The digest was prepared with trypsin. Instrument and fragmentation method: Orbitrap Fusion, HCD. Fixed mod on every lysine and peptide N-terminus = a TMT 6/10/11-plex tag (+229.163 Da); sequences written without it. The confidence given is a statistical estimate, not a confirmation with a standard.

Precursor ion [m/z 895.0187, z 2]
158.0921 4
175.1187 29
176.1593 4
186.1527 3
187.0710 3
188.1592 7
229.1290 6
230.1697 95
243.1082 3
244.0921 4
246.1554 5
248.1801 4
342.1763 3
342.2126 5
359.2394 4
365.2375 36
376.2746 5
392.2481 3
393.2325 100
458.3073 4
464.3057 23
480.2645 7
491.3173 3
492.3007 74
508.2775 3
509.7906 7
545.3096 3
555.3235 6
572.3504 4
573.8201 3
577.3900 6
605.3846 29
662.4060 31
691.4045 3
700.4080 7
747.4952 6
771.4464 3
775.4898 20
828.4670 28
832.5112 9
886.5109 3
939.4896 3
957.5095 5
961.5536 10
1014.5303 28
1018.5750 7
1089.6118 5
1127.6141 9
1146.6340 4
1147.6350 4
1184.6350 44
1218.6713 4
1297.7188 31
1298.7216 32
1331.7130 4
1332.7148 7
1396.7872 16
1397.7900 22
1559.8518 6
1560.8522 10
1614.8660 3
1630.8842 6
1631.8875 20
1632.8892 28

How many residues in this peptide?
16 residues.

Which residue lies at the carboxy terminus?
Arginine, symbol R.

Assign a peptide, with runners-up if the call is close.
YVIGLGEGAGANVLAR
Conf.: 90%

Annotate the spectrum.
158.0921 [y1-17]; 175.1187 [y1]; 187.0710 [internal GE]; 229.1290 [y2-17]; 230.1697 [cleaved tag]; 243.1082 [internal GAN]; 244.0921 [internal GEG]; 246.1554 [y2]; 342.1763 [internal GANV]; 342.2126 [y3-17]; 359.2394 [y3]; 365.2375 [a1]; 393.2325 [b1]; 458.3073 [y4]; 464.3057 [a2]; 492.3007 [b2]; 555.3235 [y5-17]; 572.3504 [y5]; 577.3900 [a3]; 605.3846 [b3]; 662.4060 [b4]; 700.4080 [y7]; 747.4952 [a5]; 771.4464 [y8]; 775.4898 [b5]; 828.4670 [y9]; 832.5112 [b6]; 939.4896 [y10-18]; 957.5095 [y10]; 961.5536 [b7]; 1014.5303 [y11]; 1018.5750 [b8]; 1089.6118 [b9]; 1127.6141 [y12]; 1146.6340 [b10]; 1147.6350 [b10 M+1]; 1184.6350 [y13]; 1297.7188 [y14]; 1298.7216 [y14 M+1]; 1331.7130 [b12]; 1396.7872 [y15]; 1397.7900 [y15 M+1]

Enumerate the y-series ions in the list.
y1, y2, y3, y4, y5, y7, y8, y9, y10, y11, y12, y13, y14 and y15.